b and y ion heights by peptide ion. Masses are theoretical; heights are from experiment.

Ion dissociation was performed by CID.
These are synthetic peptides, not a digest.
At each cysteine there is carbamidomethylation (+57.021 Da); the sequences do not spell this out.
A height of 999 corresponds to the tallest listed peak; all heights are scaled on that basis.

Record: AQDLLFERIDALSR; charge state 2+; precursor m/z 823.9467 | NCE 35
315.130 = 40 = b3
375.235 = 10 = y3
415.746 = 60 = y7(2+)
428.214 = 20 = b4
446.272 = 400 = y4
480.267 = 20 = y8(2+)
541.298 = 10 = b5
553.801 = 20 = y9(2+)
561.299 = 30 = y5
601.314 = 20 = b10(2+)
610.343 = 30 = y10(2+)
636.833 = 20 = b11(2+)
666.885 = 999 = y11(2+)
674.383 = 150 = y6
688.366 = 70 = b6
693.375 = 20 = b12(2+)
724.399 = 100 = y12(2+)
788.428 = 30 = y13(2+)
973.510 = 20 = b8
1086.594 = 20 = b9
1201.621 = 579 = b10
1219.679 = 10 = y10
1272.658 = 20 = b11
1385.742 = 30 = b12
1472.774 = 40 = b13

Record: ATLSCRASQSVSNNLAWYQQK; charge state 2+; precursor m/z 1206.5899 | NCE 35
403.230 = 50 = y3
531.753 = 50 = b10(2+)
566.293 = 400 = y4
581.288 = 10 = b11(2+)
624.804 = 30 = b12(2+)
689.340 = 100 = b6
752.373 = 549 = y5
760.377 = 90 = b7
783.389 = 10 = y13(2+)
795.389 = 30 = b15(2+)
823.410 = 380 = y6
830.907 = 40 = b16(2+)
847.409 = 110 = b8
923.947 = 80 = b17(2+)
936.494 = 140 = y7
940.474 = 50 = y16(2+)
975.468 = 310 = b9
1005.479 = 80 = b18(2+)
1020.489 = 120 = y17(2+)
1050.537 = 170 = y8
1062.500 = 150 = b10
1064.005 = 190 = y18(2+)
1069.508 = 90 = b19(2+)
1120.547 = 70 = y19(2+)
1133.537 = 410 = b20(2+)
1161.568 = 959 = b11
1164.580 = 120 = y9
1171.071 = 80 = y20(2+)
1248.600 = 140 = b12
1251.612 = 490 = y10
1350.680 = 120 = y11
1362.643 = 240 = b13
1437.712 = 230 = y12
1476.686 = 260 = b14
1565.771 = 50 = y13
1589.770 = 579 = b15
1652.803 = 110 = y14
1660.807 = 999 = b16
1723.840 = 80 = y15
1846.886 = 719 = b17

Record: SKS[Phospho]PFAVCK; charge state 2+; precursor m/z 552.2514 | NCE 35
216.134 = 390 = b2
307.143 = 210 = y2
361.189 = 10 = y6(2+)
383.133 = 140 = b3
406.212 = 160 = y3
477.249 = 150 = y4
508.735 = 70 = y8(2+)
624.317 = 50 = y5
627.254 = 40 = b5
698.291 = 30 = b6
721.370 = 999 = y6
797.359 = 60 = b7
888.369 = 250 = y7
957.390 = 60 = b8

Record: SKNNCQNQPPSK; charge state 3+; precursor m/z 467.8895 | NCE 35
147.113 = 20 = y1
214.629 = 20 = y4(2+)
216.134 = 130 = b2
234.145 = 40 = y2
278.658 = 30 = y5(2+)
302.629 = 80 = b5(2+)
330.177 = 30 = b3
331.198 = 80 = y3
335.680 = 50 = y6(2+)
366.658 = 120 = b6(2+)
399.709 = 80 = y7(2+)
423.680 = 170 = b7(2+)
428.250 = 999 = y4
444.220 = 60 = b4
479.724 = 180 = y8(2+)
487.709 = 480 = b8(2+)
536.235 = 40 = b9(2+)
536.746 = 30 = y9(2+)
556.309 = 180 = y5
584.762 = 20 = b10(2+)
593.767 = 280 = y10(2+)
604.251 = 50 = b5
628.278 = 110 = b11(2+)
657.815 = 20 = y11(2+)
670.352 = 300 = y6
732.309 = 50 = b6
798.410 = 50 = y7
846.352 = 40 = b7
958.441 = 10 = y8

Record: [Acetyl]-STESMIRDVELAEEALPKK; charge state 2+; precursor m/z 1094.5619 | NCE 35
372.261 = 210 = y3
447.172 = 10 = b4
485.345 = 40 = y4
499.798 = 10 = y9(2+)
531.250 = 20 = b9(2+)
556.382 = 70 = y5
578.213 = 20 = b5
595.772 = 50 = b10(2+)
652.314 = 70 = b11(2+)
685.424 = 60 = y6
687.832 = 70 = b12(2+)
691.297 = 20 = b6
749.417 = 10 = y13(2+)
752.353 = 10 = b13(2+)
814.467 = 40 = y7
847.398 = 70 = b7
852.393 = 10 = b15(2+)
885.504 = 70 = y8
908.935 = 10 = b16(2+)
914.995 = 190 = y16(2+)
962.425 = 170 = b8
979.517 = 10 = y17(2+)
998.588 = 120 = y9
1021.509 = 30 = b18(2+)
1030.041 = 20 = y18(2+)
1061.493 = 150 = b9
1127.631 = 30 = y10
1190.536 = 350 = b10
1226.699 = 90 = y11
1303.620 = 210 = b11
1341.726 = 40 = y12
1374.657 = 170 = b12
1503.700 = 150 = b13
1632.742 = 160 = b14
1703.779 = 160 = b15
1816.863 = 999 = b16
1958.026 = 10 = y17

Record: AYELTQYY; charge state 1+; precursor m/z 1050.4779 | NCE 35
345.145 = 10 = y2
364.150 = 40 = b3
473.203 = 50 = y3
477.234 = 80 = b4
574.251 = 60 = y4
578.282 = 100 = b5
687.335 = 70 = y5
706.341 = 300 = b6
816.377 = 50 = y6
869.404 = 999 = b7

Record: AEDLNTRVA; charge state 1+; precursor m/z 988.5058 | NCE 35
429.198 = 10 = b4
446.272 = 20 = y4
543.241 = 20 = b5
560.315 = 30 = y5
644.289 = 30 = b6
673.399 = 999 = y6
788.426 = 390 = y7
800.390 = 220 = b7
899.458 = 70 = b8
917.469 = 80 = y8

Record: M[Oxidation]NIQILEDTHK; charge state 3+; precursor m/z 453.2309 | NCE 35
250.627 = 45 = y4(2+)
262.086 = 136 = b2
315.148 = 91 = y5(2+)
371.690 = 409 = y6(2+)
375.170 = 182 = b3
385.219 = 91 = y3
428.232 = 545 = y7(2+)
492.261 = 590 = y8(2+)
500.246 = 182 = y4
503.228 = 227 = b4
548.803 = 999 = y9(2+)
605.825 = 681 = y10(2+)
616.312 = 590 = b5
629.289 = 908 = y5
729.396 = 45 = b6
742.373 = 227 = y6
855.457 = 45 = y7

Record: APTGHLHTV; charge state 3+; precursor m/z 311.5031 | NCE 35
169.097 = 50 = b2
219.134 = 30 = y2
232.616 = 30 = b5(2+)
303.672 = 10 = y5(2+)
357.688 = 40 = b7(2+)
382.706 = 340 = y7(2+)
408.212 = 80 = b8(2+)
431.233 = 999 = y8(2+)